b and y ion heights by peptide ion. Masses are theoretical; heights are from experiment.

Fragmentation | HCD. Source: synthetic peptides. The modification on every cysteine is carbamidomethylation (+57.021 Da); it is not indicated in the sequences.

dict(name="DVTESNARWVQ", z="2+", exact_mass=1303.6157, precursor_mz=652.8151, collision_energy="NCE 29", mz_values=np.array([147.076,215.103,246.145,316.150,432.224,437.207,445.193,530.246,532.225,545.767,588.325,659.362,717.305,773.405,860.437,873.406,989.480,1059.485,1090.528,1158.554]), intensity_values=np.array([1.000,0.603,0.219,0.260,0.041,0.027,0.055,0.041,0.027,0.082,0.192,0.178,0.027,0.288,0.849,0.205,0.397,0.192,0.425,0.288]), annotation=["y1","b2","y2","b3","y3","b8++","b4","b9++","b5","y9++","y4","y5","b7","y6","y7","b8","y8","b9","y9","b10"])

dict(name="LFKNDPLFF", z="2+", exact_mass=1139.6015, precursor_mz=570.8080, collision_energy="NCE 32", mz_values=np.array([166.086,261.160,309.666,313.155,389.255,414.734,503.298,523.292,618.325,715.377,828.461,880.456,975.530,1027.525]), intensity_values=np.array([0.640,0.130,0.020,0.940,0.020,0.050,0.060,0.140,0.380,0.380,1.000,0.370,0.150,0.190]), annotation=["y1","b2","b5++","y2","b3","b7++","b4","y4","b5","b6","b7","y7","b8","y8"])

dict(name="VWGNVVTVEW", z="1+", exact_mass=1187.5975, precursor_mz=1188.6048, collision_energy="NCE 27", mz_values=np.array([205.097,286.155,334.140,343.176,433.208,457.219,534.256,556.288,633.324,655.356,732.393,756.404,855.472,984.515]), intensity_values=np.array([0.020,0.150,0.080,0.040,0.030,0.510,0.050,1.000,0.070,0.480,0.020,0.300,0.360,0.220]), annotation=["y1","b2","y2","b3","y3","b4","y4","b5","y5","b6","y6","b7","b8","b9"])

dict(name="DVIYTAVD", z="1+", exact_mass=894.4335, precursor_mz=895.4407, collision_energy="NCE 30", mz_values=np.array([215.103,233.113,304.150,328.187,405.198,491.250,568.261,592.298,663.335]), intensity_values=np.array([0.720,0.200,0.030,1.000,0.030,0.140,0.040,0.150,0.100]), annotation=["b2","y2","y3","b3","y4","b4","y5","b5","b6"])

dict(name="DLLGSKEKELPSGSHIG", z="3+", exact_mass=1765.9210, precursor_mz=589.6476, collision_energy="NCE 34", mz_values=np.array([189.123,229.118,326.182,327.664,342.202,399.224,413.214,470.236,486.256,500.769,557.268,577.296,614.351,654.321,684.859,713.370,721.380,743.393,767.405,769.912,789.910,871.488,896.447,1000.531,1024.542,1113.615,1153.585]), intensity_values=np.array([0.150,0.870,0.190,0.560,0.070,0.060,0.040,0.100,0.010,0.060,0.280,0.020,0.020,1.000,0.050,0.270,0.030,0.080,0.150,0.210,0.100,0.050,0.060,0.070,0.050,0.060,0.030]), annotation=["y2","b2","y3","y7++","b3","b4","y4","y5","b5","b9++","y6","y11++","b6","y7","y13++","y14++","b14++","b7","y8","y15++","b15++","b8","y9","b9","y10","b10","y11"])

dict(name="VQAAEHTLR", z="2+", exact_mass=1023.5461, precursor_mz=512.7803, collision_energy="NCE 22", mz_values=np.array([175.119,228.134,288.203,299.171,370.208,389.251,399.217,463.246,499.251,526.310,636.310,655.352,726.389,797.426,850.442]), intensity_values=np.array([0.040,0.560,0.040,0.200,0.070,0.070,0.340,0.380,0.030,0.150,0.040,0.160,0.260,1.000,0.040]), annotation=["y1","b2","y2","b3","b4","y3","y7++","y8++","b5","y4","b6","y5","y6","y7","b8"])

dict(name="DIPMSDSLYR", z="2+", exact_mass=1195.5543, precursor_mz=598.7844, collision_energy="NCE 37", mz_values=np.array([175.119,229.118,326.171,338.182,451.266,484.729,538.298,653.325,740.357,871.398,968.451]), intensity_values=np.array([0.140,0.020,0.010,0.030,0.030,0.160,0.420,0.110,1.000,0.730,0.520]), annotation=["y1","b2","b3","y2","y3","y8++","y4","y5","y6","y7","y8"])

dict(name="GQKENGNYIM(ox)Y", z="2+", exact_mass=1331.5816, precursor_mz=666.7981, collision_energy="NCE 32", mz_values=np.array([182.081,186.087,314.182,329.117,442.201,443.225,446.201,557.268,614.289,728.332,891.396,1004.480]), intensity_values=np.array([0.230,0.140,0.080,1.000,0.100,0.140,0.060,0.070,0.060,0.240,0.440,0.200]), annotation=["y1","b2","b3","y2","y3","b4","b8++","b5","b6","b7","b8","b9"])

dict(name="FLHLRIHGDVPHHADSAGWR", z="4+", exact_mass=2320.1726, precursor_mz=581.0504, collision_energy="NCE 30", mz_values=np.array([175.119,261.160,398.219,450.210,459.277,514.571,518.739,520.616,544.295,545.301,567.265,576.289,582.638,594.835,604.300,616.800,641.994,643.362,667.404,687.681,691.316,702.824,711.891,725.375,762.353,780.488,899.412,1089.595,1188.664]), intensity_values=np.array([0.095,0.108,0.135,0.905,0.041,0.027,0.095,0.095,0.351,0.162,0.203,0.284,0.081,0.162,0.122,0.189,0.419,0.041,0.041,1.000,0.432,0.162,0.284,0.108,0.703,0.027,0.203,0.041,0.095]), annotation=["y1","b2","b3","y8++","b7++","y14+++","y9++","b13+++","b14+++","b9++","y10++","y5","b15+++","b10++","y16+++","y11++","y17+++","b11++","b5","y18+++","y6","y13++","b12++","y19+++","y7","b6","y8","b9","b10"])

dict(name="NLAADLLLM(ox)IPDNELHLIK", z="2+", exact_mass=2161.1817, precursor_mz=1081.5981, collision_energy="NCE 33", mz_values=np.array([147.113,228.134,260.197,299.171,370.208,373.281,485.235,510.340,598.320,623.424,711.404,752.466,824.488,866.509,971.523,981.536,1078.589,1191.673,1338.709,1451.793]), intensity_values=np.array([0.040,0.320,0.040,0.220,0.060,0.050,0.210,0.160,0.260,0.060,0.230,0.040,0.100,0.140,0.090,0.050,1.000,0.280,0.260,0.210]), annotation=["y1","b2","y2","b3","b4","y3","b5","y4","b6","y5","b7","y6","b8","y7","b9","y8","y9","y10","y11","y12"])

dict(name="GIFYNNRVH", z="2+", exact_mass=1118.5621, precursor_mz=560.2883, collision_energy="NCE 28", mz_values=np.array([156.077,171.113,255.145,318.181,320.170,401.701,411.246,475.236,481.245,525.289,531.778,639.332,802.395,865.432,949.464,964.500]), intensity_values=np.array([0.840,0.180,0.060,0.250,0.020,0.240,0.040,1.000,0.020,0.120,0.040,0.420,0.430,0.060,0.270,0.190]), annotation=["y1","b2","y2","b3","y5++","y6++","y3","y7++","b4","y4","y8++","y5","y6","b7","y7","b8"])

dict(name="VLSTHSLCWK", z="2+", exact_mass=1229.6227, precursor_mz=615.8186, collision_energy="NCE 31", mz_values=np.array([147.113,213.160,300.192,333.192,415.703,466.226,493.223,509.742,538.298,566.284,606.307,693.339,830.398,898.445,931.445,1018.477,1084.524,1131.562]), intensity_values=np.array([0.250,0.470,0.100,0.250,0.380,0.210,0.240,0.830,0.040,0.590,0.140,0.550,0.470,0.140,0.210,1.000,0.040,0.120]), annotation=["y1","b2","b3","y2","y6++","y7++","y3","y8++","b5","y9++","y4","y5","y6","b8","y7","y8","b9","y9"])